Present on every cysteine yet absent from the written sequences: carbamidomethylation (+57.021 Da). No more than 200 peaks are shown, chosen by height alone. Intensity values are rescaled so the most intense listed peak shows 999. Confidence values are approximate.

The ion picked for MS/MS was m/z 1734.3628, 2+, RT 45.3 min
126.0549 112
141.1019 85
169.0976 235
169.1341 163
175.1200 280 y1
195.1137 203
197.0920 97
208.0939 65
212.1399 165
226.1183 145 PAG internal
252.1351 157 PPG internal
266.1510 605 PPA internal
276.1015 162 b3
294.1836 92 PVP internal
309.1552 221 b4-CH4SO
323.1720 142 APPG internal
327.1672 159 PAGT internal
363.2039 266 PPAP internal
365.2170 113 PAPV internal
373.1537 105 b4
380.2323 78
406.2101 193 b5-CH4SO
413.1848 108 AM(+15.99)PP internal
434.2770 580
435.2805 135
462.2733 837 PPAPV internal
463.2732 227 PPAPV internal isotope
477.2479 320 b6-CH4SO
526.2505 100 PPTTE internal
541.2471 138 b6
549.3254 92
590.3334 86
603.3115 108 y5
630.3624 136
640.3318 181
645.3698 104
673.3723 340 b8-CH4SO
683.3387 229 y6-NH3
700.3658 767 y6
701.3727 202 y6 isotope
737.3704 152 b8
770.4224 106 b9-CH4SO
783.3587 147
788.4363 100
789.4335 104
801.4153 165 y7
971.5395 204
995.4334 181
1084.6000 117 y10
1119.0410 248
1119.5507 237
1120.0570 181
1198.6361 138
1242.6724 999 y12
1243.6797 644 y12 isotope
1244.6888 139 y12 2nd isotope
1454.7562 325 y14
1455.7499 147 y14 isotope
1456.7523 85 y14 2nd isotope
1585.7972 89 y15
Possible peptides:
1. GAM(+15.99)PPAPVPAGTPAPPGPATMMPDGTLGLTPPTTER	fairly confident, 90%
Modified residues: oxidation on M3 | Formula: C151H243N39O48S3 | Precursor error: +5.1 ppm | Explained intensity: 69% | Bond coverage: 12 of 35 | From protein: Non-POU domain-containing octamer-binding protein (NONO, Q15233) | Location: 399-434 | Species: Homo sapiens | Residues the ladder does not order: G1-M3, P5-A6, P7-V8, P9-M21, P23-D24, G25-T26, L27-L29, P32-E35

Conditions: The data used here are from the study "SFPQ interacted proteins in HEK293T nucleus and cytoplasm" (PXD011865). Material from Homo sapiens was analysed. Recorded for this sample: strain: HEK293T; material: nuclear fraction; extract: anti-SFPQ immunoprecipitation. For digestion, trypsin was used. Instrument used: LTQ Orbitrap Elite. Fragmentation used: HCD.